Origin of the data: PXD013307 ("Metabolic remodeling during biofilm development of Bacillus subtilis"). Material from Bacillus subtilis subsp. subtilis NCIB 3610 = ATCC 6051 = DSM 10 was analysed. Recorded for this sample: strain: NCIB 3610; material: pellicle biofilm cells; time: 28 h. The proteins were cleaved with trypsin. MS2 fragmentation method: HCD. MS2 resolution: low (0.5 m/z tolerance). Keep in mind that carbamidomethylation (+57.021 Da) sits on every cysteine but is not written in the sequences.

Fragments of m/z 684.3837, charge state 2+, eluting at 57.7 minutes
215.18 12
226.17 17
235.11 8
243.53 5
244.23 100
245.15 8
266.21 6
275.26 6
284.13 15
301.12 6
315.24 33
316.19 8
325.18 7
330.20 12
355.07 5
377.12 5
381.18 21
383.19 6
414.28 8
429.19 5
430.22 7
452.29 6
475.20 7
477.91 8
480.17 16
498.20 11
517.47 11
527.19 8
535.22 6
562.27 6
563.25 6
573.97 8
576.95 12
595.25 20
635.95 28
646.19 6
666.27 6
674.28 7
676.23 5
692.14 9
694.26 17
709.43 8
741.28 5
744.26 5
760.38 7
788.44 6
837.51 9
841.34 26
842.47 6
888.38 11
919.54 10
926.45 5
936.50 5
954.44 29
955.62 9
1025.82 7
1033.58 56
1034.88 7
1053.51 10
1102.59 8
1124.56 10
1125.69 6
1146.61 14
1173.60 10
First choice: PPADVDVFLVAPK
Confidence: 0.99
Runners-up: none close
Mods: none
Calculated mass: 1366.7497 Da
Protein's organism: Bacillus subtilis
Neutral mass: 1366.753 Da
Cleavage: one end was not made by the enzyme
What each peak is: 244.23 y2+; 315.24 y3+; 954.44 b9+; 635.95 y12++; 841.34 b8+; 381.18 b4+; 595.25 b6+; 226.17 y2-H2O+; 694.26 b7+; 480.17 b5+; 888.38 y8+; 1124.56 b11+; 1053.51 b10+; 1173.60 y11+; 955.62 b9+ isotope; 414.28 y4+; 1102.59 y10+; 674.28 y6+; 266.21 b3+; 842.47 b8+ isotope; 452.29 a5+; 666.27 a7+; 1125.69 b11+ isotope; 926.45 a9+; 936.50 b9-H2O+; 676.23 b7-H2O+